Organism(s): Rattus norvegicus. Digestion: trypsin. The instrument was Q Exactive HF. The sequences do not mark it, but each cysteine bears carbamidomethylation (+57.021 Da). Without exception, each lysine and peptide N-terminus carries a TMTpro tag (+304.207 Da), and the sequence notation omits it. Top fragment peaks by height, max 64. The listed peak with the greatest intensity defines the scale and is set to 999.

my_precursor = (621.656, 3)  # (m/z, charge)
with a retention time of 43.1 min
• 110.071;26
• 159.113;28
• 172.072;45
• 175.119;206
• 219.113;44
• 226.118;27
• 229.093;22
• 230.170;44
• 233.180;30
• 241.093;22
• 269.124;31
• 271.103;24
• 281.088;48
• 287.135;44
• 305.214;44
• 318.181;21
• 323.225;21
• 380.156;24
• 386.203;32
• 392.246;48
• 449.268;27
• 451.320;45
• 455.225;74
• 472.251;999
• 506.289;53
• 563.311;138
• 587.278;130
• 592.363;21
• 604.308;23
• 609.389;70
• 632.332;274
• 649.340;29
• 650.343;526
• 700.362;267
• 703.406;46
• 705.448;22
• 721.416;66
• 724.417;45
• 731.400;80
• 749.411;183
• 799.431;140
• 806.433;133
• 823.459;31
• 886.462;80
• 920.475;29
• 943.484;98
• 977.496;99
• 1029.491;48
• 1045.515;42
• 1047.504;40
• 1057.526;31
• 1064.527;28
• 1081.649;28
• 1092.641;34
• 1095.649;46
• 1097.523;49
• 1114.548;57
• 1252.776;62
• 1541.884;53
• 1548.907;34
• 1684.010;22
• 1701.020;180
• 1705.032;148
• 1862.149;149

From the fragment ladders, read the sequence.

From precursor m/z 621.656 and charge 3+, the neutral mass comes to 1861.946 Da.

Here is the y series, read from the C-terminus and starting from water plus a proton (19.018):
y1 175.119: +156.101 = R
y 472.251: +297.132 = a gap, left open
y 587.278: +115.027 = D
y 700.362: +113.084 = L/I
y 799.431: +99.069 = V
y 886.462: +87.031 = S
y 943.484: +57.022 = G
y 1057.526: +114.042 = N
y 1114.548: +57.022 = G
From: last y ion; to: whole peptide (MH+); difference: 748.41 = a gap, left open

b ions: N-terminus first, starting mass one proton (1.007):
b1 392.246: +391.239 = S with the terminal +304.21
b2 449.268: +57.022 = G
b3 506.289: +57.021 = G
b4 563.311: +57.022 = G
b5 650.343: +87.032 = S
b6 749.411: +99.068 = V
b7 806.433: +57.022 = G
b8 920.475: +114.042 = N
b9 977.496: +57.021 = G
b10 1064.527: +87.031 = S

These singly charged ions give only part of the sequence: SGGGSVGNGSVLD(297.132 Da)R. L is written for L/I.

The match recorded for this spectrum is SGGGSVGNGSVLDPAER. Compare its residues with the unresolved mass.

Gap 297.132 -> PAE (297.132)
The peptide's calculated mass is 1861.945 Da.

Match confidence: 0.99
Ions assigned:
175.119	y1+ +R
472.251	y4+ +PAE
587.278	y5+ +D
700.362	y6+ +L
799.431	y7+ +V
886.462	y8+ +S
943.484	y9+ +G
1057.526	y10+ +N
1114.548	y11+ +G
392.246	b1+ +S
449.268	b2+ +G
506.289	b3+ +G
563.311	b4+ +G
650.343	b5+ +S
749.411	b6+ +V
806.433	b7+ +G
920.475	b8+ +N
977.496	b9+ +G
1064.527	b10+ +S
287.135	y2-NH3+
455.225	y4-NH3+
1097.523	y11-NH3+
632.332	b5-H2O+
731.400	b6-H2O+
1047.504	b10-NH3+
721.416	a6+
172.072	internal-GN
229.093	internal-GNG
305.214	intact tag